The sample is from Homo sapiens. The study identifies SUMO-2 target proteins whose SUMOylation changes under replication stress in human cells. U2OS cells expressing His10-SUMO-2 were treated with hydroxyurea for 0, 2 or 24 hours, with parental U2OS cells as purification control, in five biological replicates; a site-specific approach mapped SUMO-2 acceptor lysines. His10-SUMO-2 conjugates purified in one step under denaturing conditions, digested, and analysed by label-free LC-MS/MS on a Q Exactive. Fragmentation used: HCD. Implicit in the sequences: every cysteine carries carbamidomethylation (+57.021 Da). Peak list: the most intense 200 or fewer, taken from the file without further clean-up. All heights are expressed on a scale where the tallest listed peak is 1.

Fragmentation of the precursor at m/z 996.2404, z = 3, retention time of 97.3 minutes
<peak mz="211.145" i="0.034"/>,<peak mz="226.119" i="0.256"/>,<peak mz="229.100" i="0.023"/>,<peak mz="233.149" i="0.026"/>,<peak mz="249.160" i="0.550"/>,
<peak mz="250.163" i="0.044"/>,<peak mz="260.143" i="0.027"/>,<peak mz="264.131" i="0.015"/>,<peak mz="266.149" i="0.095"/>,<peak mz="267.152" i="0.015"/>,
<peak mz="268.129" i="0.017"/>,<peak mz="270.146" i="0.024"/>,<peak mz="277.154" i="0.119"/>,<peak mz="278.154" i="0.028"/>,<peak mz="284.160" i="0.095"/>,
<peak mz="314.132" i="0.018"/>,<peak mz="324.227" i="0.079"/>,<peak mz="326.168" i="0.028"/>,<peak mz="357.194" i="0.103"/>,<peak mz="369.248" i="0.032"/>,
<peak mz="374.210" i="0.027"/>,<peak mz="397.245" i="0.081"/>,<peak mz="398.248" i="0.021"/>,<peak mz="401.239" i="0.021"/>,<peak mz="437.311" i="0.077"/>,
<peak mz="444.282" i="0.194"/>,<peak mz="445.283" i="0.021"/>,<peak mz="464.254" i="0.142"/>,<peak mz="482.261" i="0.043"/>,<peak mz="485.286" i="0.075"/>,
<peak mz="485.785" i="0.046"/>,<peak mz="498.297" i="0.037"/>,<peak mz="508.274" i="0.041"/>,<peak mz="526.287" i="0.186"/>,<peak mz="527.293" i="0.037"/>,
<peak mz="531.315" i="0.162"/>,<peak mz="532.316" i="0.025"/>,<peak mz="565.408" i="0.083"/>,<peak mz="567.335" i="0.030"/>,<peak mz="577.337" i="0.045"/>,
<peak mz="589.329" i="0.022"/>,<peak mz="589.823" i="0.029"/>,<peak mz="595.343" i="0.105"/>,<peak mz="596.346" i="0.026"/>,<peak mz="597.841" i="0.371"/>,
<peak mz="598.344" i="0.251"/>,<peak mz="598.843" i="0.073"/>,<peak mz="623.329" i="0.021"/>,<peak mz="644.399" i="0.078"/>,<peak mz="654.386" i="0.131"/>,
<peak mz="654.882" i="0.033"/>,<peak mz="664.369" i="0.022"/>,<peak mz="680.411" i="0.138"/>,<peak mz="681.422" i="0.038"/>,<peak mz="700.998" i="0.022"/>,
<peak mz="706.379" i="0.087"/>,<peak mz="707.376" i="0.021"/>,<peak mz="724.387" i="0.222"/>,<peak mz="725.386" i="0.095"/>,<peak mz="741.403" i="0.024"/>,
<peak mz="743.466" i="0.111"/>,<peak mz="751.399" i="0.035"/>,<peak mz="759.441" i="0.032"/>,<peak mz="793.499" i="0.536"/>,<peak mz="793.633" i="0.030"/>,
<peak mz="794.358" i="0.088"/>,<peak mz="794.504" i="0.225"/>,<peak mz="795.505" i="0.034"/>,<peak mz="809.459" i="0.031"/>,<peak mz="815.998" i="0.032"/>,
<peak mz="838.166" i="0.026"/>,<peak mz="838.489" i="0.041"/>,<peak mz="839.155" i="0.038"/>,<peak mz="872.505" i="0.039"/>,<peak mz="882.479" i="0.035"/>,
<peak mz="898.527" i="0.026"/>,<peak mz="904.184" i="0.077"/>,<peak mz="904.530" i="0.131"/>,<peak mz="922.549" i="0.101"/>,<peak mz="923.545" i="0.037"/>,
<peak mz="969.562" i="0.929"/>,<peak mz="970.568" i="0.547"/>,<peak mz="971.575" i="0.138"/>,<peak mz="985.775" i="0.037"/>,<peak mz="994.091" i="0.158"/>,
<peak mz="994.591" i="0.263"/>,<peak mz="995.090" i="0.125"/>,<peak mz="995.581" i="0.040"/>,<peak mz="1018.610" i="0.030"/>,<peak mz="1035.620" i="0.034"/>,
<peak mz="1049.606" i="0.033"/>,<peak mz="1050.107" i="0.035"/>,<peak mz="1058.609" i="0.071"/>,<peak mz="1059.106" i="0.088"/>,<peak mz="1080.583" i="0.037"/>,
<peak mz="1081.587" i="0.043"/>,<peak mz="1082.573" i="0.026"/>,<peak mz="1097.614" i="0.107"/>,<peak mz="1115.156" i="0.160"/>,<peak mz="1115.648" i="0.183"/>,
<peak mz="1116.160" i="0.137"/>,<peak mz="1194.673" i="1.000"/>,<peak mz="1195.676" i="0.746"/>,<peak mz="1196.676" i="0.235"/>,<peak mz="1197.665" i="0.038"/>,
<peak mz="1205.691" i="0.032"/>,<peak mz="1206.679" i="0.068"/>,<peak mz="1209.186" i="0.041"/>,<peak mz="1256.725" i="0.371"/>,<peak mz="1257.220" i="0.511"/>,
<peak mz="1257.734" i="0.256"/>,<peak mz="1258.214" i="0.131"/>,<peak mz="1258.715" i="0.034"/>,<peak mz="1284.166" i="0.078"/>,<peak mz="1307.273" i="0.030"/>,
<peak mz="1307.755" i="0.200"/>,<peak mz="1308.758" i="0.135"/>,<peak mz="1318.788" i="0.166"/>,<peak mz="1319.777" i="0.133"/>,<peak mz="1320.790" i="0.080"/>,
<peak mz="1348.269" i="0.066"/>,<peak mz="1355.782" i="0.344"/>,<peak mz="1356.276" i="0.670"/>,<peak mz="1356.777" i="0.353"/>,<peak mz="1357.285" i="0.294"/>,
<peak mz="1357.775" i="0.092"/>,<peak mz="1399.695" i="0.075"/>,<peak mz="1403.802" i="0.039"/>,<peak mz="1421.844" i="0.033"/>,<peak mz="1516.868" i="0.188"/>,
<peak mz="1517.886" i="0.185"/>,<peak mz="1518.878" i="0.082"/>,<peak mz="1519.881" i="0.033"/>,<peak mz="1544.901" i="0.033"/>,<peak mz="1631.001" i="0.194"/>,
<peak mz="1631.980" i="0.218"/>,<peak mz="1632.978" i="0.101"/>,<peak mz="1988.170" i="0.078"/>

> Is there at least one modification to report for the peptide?
Modifications to report: none.

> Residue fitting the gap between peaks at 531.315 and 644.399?
The match is leucine or isoleucine (L/I): gap 113.084, residue mass 113.084.

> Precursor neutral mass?
From (m/z − 1.00728) × 3 we get 2985.699 Da.

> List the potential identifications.
YIPTPSVIEPMKPLLLPQPEVLSPTVK
Estimated confidence: 0.99
Next best: none found

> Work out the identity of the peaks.
int(IP) = 211.15; int(PQ) = 226.12; int(PM) = 229.10; a2 = 249.16; a2 iso1 = 250.16; int(MK) = 260.14; int(PSV-18) = 266.15; int(PSV-18) iso1 = 267.15; b2 = 277.15; int(PSV) = 284.16; int(PLL) = 324.23; int(PMK) = 357.19; b3 = 374.21; int(PSVI) = 397.25; int(PSVI) iso1 = 398.25; int(PLLL) = 437.31; y4 = 444.28; y4 iso1 = 445.28; int(PTPSV) = 482.26; y9^2 = 485.29; y9^2 iso1 = 485.79; int(PSVIE) = 526.29; int(PSVIE) iso1 = 527.29; y5 = 531.32; y5 iso1 = 532.32; int(PMKPL) = 567.34; y11-17^2 = 589.33; int(PTPSVI) = 595.34; int(PTPSVI) iso1 = 596.35; y11^2 = 597.84; y11^2 iso1 = 598.34; y11^2 iso2 = 598.84; y6 = 644.40; y12^2 = 654.39; y12^2 iso1 = 654.88; int(PQPEVL) = 664.37; y7 = 743.47; y15^2 = 816.00; y8 = 872.51; y25^3 = 904.18; y9 = 969.56; y9 iso1 = 970.57; y9 iso2 = 971.58; y18^2 = 994.09; y18^2 iso1 = 994.59; y18^2 iso2 = 995.09; b19-17^2 = 1049.61; b19-17^2 iso1 = 1050.11; y19^2 = 1058.61; y19^2 iso1 = 1059.11; y10-17 = 1080.58; y10-17 iso1 = 1081.59; y10 = 1097.61; y20^2 = 1115.16; y20^2 iso1 = 1115.65; y11 = 1194.67; y11 iso1 = 1195.68; y11 iso2 = 1196.68; y23^2 = 1256.73; y23^2 iso1 = 1257.22; y24^2 = 1307.27; y12 = 1307.76; y12 iso1 = 1308.76; y25^2 = 1355.78; y25^2 iso1 = 1356.28; y25^2 iso2 = 1356.78; y25^2 iso3 = 1357.29; y13-17 = 1403.80; y15 = 1631.00